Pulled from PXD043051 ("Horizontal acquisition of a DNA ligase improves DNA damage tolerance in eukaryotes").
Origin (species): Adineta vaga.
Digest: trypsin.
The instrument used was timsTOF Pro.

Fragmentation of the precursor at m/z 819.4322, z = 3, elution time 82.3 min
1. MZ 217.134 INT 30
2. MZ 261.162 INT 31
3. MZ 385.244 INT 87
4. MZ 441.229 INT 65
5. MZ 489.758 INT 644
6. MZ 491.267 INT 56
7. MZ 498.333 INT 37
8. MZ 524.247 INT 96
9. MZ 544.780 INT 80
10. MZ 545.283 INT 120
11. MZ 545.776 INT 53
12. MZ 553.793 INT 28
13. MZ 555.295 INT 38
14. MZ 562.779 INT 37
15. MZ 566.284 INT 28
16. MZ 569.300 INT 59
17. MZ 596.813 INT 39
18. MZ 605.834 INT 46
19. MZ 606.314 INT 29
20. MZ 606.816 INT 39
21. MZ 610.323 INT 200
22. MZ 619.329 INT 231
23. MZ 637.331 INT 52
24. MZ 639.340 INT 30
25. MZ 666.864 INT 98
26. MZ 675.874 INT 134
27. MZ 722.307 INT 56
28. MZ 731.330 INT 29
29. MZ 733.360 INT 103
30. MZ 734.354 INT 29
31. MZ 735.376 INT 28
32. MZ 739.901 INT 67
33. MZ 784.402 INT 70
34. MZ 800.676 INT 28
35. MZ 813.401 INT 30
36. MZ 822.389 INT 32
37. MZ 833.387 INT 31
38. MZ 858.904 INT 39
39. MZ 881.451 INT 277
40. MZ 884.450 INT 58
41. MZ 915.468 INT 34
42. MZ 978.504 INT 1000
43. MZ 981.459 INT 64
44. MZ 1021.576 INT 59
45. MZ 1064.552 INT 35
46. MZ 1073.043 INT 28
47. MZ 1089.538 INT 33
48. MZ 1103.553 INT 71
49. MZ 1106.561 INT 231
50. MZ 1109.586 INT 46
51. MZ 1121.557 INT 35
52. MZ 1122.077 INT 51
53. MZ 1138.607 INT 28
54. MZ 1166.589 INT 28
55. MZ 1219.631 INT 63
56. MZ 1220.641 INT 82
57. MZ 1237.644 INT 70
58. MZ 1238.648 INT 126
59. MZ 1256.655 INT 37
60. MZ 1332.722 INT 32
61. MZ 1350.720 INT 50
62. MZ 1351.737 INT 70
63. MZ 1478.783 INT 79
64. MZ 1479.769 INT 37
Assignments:
mz,ion
261.162,internal FI
385.244,b4
441.229,y7++
489.758,y8++
498.333,b5
524.247,y4
544.780,y9-H2O++
545.283,y9-NH3++
553.793,y9++
610.323,y10++
619.329,b12++
637.331,y5
666.864,b13-H2O++
675.874,b13++
733.360,internal PPFIYD
739.901,b14++
784.402,y6
881.451,y7
978.504,y8
1021.576,b10
1089.538,y9-NH3
1106.561,y9
1121.557,y20++
1219.631,y10
1220.641,y10 13C
1237.644,b12
1332.722,b13-H2O
1350.720,b13
1478.783,b14
Likeliest peptide: TLVAIGTHDLDTIQPPFIYDAR
Estimated probability: 0.99
Modified residues: none
Error: +0.0 ppm
Bonds covered: 11 of 21
Observed mass: 2455.275 Da